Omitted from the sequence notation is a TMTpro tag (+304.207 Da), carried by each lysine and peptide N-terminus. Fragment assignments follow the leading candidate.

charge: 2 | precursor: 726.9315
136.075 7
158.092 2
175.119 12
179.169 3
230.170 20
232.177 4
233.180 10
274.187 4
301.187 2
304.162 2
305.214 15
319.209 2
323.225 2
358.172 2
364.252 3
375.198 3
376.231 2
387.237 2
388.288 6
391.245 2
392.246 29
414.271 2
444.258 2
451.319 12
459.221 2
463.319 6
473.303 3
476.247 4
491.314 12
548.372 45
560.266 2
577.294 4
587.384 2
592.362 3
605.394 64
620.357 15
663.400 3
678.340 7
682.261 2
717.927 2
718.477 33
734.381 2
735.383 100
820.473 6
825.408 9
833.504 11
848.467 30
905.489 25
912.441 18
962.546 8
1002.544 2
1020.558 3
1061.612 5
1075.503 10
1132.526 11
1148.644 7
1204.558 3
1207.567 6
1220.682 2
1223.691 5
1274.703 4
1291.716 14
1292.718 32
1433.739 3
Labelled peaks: 735.383 b4, 605.394 y3, 548.372 y2, 718.477 y4, 848.467 b5, 392.246 b1, 905.489 b6, 305.214 tag ion, 620.357 b3, 451.319 y1, 491.314 b2, 833.504 y5, 962.546 y6, 820.473 a5, 463.319 a2, 1061.612 y7, 364.252 a1, 592.362 a3, 473.303 b2-18, 1002.544 b7, 717.927 p-18^2+, 587.384 y3-18
First choice: SVEDIGPK
Probability: 99%
Modified residues: only the fixed ones
Molecular formula: C52[13C]14H111N11[15N]4O20
Calculated monoisotopic mass: 1451.8481 Da
Mass error: +0.2 ppm
Share of listed intensity explained: 64%
Backbone bonds with an ion: 7 of 7
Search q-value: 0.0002
Protein match: Integrin alpha-2 (Itga2, Q62469)
Position in protein: 960-967
Protein's organism: Mus musculus
Precursor neutral mass: 1451.848 Da

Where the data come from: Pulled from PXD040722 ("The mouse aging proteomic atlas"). organism=Mus musculus. Digest: trypsin. Tandem mass spectra were obtained on Orbitrap Fusion Lumos.